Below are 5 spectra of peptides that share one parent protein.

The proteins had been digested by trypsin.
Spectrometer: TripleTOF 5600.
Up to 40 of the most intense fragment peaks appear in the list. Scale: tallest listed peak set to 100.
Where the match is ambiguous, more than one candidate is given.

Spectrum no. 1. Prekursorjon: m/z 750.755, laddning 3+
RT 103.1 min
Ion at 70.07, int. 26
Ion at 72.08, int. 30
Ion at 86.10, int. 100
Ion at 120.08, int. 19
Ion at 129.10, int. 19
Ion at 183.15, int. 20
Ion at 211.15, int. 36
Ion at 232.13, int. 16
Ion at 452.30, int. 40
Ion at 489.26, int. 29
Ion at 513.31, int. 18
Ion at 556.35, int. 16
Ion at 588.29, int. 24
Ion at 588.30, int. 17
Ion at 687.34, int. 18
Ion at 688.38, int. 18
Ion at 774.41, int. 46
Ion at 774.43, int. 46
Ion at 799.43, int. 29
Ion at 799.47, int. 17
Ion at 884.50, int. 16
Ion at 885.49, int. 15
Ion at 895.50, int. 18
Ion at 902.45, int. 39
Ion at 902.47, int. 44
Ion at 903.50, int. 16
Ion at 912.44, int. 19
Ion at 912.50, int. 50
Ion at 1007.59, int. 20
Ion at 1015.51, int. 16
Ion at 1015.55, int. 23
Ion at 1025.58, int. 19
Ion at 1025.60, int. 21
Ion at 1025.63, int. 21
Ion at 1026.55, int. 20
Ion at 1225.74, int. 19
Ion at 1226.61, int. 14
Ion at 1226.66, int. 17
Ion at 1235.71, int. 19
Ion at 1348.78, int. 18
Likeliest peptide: KISNIQDILPLLQSVVQEGR
Conf.: secure, 99%
Fragment annotation: immonium P 70.07, immonium L/I 86.10, internal-LP-CO 183.15, internal-LP 211.15, y2 232.13, y4 489.26, b9(2+) 513.31, b5 556.35, y5 588.30, y7 774.41, b7 799.43, b8-NH3 895.50, y8 902.47, b8 912.50, b9-H2O 1007.59, y9 1015.55, b9 1025.60, y11 1225.74, b11 1235.71, b12 1348.78

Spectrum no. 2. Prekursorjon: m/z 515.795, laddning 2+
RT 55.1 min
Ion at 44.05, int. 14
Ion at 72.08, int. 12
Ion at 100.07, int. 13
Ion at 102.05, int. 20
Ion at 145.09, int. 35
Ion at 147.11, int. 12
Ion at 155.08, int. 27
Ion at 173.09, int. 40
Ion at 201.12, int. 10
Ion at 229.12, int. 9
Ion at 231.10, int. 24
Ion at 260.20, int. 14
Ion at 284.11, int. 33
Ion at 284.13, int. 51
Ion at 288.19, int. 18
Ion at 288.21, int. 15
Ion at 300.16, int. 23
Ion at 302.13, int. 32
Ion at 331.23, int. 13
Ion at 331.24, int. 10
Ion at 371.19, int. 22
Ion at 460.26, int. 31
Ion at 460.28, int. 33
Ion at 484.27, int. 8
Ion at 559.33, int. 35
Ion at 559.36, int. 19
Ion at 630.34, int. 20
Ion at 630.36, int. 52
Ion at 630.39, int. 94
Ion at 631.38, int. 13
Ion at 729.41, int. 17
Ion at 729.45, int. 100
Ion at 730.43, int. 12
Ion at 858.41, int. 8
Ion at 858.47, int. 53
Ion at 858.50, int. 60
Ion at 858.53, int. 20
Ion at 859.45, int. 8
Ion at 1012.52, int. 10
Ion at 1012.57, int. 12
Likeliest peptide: ATEVAVEALK
Conf.: secure, 99%
Fragment annotation: immonium V 72.08, immonium E 102.05, a2 145.09, y1 147.11, b2-H2O 155.08, b2 173.09, internal-EV-CO 201.12, internal-EV 229.12, internal-TE 231.10, y2 260.20, b3-H2O 284.13, internal-EVA 300.16, b3 302.13, y3 331.23, internal-AVEA 371.19, y4 460.28, y5 559.36, y6 630.39, y6 13C 631.38, y7 729.45, y8 858.50

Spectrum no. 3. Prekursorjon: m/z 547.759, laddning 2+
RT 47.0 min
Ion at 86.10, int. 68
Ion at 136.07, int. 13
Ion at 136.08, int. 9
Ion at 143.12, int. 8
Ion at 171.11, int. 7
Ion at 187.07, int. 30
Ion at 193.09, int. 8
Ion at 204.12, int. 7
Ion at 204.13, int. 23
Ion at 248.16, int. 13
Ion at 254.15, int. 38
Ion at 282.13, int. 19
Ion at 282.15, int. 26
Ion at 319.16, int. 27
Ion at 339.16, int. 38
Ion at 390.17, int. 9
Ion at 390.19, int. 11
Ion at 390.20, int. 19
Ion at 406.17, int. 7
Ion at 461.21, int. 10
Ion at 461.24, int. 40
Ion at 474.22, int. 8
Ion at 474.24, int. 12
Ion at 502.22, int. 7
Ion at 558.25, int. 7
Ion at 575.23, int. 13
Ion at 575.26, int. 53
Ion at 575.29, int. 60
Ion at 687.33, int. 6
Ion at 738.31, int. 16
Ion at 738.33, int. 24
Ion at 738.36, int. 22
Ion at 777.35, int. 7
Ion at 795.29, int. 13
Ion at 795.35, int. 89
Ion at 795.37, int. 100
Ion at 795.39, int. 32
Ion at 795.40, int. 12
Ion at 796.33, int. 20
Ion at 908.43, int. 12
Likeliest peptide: EGIGYNAADGK
Conf.: secure, 99%
Fragment annotation: immonium L/I 86.10, immonium Y 136.08, b2 187.07, y2 204.13, b3-H2O 282.15, y3 319.16, b4-H2O 339.16, y4 390.20, internal-GYNA 406.17, y5 461.24, y10-H2O(2+) 474.24, b5-H2O 502.22, y6-NH3 558.25, y6 575.29, b7-H2O 687.33, y7 738.33, y8-H2O 777.35, y8 795.37, y9 908.43

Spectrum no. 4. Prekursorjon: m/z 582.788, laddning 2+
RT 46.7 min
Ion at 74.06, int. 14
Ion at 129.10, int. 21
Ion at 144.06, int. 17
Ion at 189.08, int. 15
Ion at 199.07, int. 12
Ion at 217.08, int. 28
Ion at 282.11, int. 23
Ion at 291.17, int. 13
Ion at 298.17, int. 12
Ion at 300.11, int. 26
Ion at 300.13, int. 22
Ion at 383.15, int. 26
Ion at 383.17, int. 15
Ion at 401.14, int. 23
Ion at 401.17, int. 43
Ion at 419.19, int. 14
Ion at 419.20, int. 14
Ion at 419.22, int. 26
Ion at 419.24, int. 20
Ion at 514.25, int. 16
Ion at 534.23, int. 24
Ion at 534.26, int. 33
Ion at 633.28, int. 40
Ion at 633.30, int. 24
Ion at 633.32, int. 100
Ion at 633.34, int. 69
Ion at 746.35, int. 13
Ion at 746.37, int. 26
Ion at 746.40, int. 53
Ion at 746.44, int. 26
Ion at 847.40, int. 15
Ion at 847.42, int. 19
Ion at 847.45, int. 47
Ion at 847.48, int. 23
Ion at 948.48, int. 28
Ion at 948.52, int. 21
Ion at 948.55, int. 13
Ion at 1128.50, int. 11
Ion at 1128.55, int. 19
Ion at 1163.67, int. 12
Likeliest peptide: DTTTIVDGAGSK
Conf.: secure, 99%
Fragment annotation: immonium T 74.06, y1-H2O 129.10, a2 189.08, b2-H2O 199.07, b2 217.08, y3 291.17, b3-H2O 300.11, b4-H2O 401.17, b4 419.19, y5 419.22, b5-H2O 514.25, y6 534.26, y7 633.32, b7 746.35, y8 746.40, y9 847.45, y10 948.52

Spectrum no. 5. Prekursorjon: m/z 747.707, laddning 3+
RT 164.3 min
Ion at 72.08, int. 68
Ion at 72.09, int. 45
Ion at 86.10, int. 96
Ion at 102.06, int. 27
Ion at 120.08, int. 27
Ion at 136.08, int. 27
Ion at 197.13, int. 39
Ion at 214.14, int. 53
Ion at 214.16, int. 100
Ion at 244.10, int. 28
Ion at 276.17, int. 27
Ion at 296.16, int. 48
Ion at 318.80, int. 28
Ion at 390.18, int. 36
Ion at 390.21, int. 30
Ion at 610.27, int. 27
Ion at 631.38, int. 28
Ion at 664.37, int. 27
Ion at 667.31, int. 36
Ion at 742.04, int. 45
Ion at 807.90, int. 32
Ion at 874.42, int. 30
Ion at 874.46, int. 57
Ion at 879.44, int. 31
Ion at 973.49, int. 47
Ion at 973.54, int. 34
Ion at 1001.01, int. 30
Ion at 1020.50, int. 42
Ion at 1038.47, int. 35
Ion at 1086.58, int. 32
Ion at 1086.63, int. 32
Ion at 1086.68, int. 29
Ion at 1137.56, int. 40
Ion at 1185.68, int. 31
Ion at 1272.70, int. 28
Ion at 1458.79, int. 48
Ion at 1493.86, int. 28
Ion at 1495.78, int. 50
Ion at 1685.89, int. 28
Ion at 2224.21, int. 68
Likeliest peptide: QIAENAGVEGSVIVNELKNEK
Conf.: secure, 99%
Fragment annotation: immonium V 72.08, immonium L/I 86.10, a2 214.16, internal-EN 244.10, y2 276.17, b3-NH3 296.16, y3 390.21, b6-NH3 610.27, y5 631.38, b7-NH3 667.31, precursor-NH3(3+) 742.04, y7 874.46, y8 973.54, b11-H2O 1038.47, y9 1086.63, b12-H2O 1137.56, y10 1185.68, y11 1272.70, y13 1458.79, y16 1685.89

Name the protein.
Chaperonin GroEL (groEL, A5VIE9, Limosilactobacillus reuteri).

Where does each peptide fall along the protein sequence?
ATEVAVEALK (122-131), KISNIQDILPLLQSVVQEGR (224-243), DTTTIVDGAGSK (326-337), QIAENAGVEGSVIVNELKNEK (450-470), EGIGYNAADGK (471-481).

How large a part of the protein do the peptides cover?
74 of 542 amino acid residues (14%).